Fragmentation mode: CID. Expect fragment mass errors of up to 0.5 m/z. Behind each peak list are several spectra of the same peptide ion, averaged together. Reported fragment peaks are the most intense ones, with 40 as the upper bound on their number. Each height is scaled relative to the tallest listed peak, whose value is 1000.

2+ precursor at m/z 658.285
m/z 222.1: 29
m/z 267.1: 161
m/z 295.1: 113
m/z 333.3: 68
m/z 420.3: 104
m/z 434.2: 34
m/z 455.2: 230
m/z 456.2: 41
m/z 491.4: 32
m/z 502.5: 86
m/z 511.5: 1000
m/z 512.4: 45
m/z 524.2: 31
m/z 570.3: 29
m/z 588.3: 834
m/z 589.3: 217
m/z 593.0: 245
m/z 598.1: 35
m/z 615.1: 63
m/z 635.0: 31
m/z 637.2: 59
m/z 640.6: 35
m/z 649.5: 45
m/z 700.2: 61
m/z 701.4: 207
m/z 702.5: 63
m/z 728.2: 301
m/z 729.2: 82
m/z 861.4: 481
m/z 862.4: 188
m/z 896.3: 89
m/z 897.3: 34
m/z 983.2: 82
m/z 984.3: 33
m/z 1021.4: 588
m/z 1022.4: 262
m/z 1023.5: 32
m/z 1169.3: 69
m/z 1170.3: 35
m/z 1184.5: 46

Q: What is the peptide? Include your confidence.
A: MYC(+57.02)C(+57.02)LPASWK - 99%

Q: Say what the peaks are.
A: 267.1: a2, 295.1: b2, 333.3: y2, 420.3: y3, 455.2: b3, 456.2: b3 M+1, 491.4: y4, 502.5: y8-H2O(2+), 511.5: y8(2+), 570.3: y5-H2O, 588.3: y5, 589.3: y5 M+1, 593.0: y9(2+), 598.1: b4-NH3, 615.1: b4, 649.5: precursor-H2O(2+), 700.2: a5, 701.4: y6, 702.5: y6 M+1, 728.2: b5, 729.2: b5 M+1, 861.4: y7, 862.4: y7 M+1, 896.3: b7, 897.3: b7 M+1, 1021.4: y8, 1022.4: y8 M+1, 1169.3: b9, 1170.3: b9 M+1, 1184.5: y9

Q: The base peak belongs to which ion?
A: The ion y8(2+) accounts for m/z 511.5: the last 8 residues (CCLPASWK), charge 2+.

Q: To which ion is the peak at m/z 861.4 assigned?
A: The peak at m/z 861.4 is the ion y7, which here means the last 7 residues (CLPASWK), charge 1+.